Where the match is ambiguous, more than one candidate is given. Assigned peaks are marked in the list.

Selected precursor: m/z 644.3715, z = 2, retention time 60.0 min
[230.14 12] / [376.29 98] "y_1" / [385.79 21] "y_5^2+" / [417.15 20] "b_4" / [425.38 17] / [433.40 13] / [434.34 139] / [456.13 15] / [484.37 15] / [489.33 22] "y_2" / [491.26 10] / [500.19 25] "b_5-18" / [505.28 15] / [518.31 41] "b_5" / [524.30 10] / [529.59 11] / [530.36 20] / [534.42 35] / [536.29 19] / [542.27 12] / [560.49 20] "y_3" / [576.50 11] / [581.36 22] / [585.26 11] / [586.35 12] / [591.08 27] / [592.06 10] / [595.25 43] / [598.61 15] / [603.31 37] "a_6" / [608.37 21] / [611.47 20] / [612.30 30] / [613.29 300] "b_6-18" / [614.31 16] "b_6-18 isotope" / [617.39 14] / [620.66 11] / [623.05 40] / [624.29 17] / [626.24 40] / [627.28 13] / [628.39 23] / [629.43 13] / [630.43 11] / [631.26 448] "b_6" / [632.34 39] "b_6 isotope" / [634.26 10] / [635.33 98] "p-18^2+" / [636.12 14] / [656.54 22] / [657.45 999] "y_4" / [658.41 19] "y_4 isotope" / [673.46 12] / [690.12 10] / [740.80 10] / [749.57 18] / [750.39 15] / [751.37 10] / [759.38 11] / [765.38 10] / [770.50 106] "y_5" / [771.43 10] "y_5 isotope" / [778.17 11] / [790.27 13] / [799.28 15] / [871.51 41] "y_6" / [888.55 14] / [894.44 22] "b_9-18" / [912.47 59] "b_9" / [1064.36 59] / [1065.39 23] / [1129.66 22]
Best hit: TDAETLPALK[TMT6plex], probability 99%
Chemical formula: C54[13C]4H99N12[15N]O19; Precursor mass error: -0.0 ppm; Matched intensity: 70%; Bonds covered: 6 of 9; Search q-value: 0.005; Taxon: Homo sapiens; Observed mass: 1286.728 Da; Order taken from the database: T1-E4

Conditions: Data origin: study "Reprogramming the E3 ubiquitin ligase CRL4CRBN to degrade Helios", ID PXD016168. The sample was sourced from Homo sapiens. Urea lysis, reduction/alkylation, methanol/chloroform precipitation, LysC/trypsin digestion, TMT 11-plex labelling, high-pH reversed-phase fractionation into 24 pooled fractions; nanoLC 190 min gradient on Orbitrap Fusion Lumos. Experimental condition: run type: fraction series; strain: Jurkat; material: cells; health: T-cell acute lymphoblastic leukemia cell line; time: 4 hours; tmt channels: vehicle (DMSO) x3, ALV1 1 µM, ALV2 1 µM; fraction: 1. The proteins underwent trypsin digestion. Acquisition details: instrument Orbitrap Fusion Lumos, fragmentation CID. Fragments were measured at unit resolution, so match them within 0.5 m/z.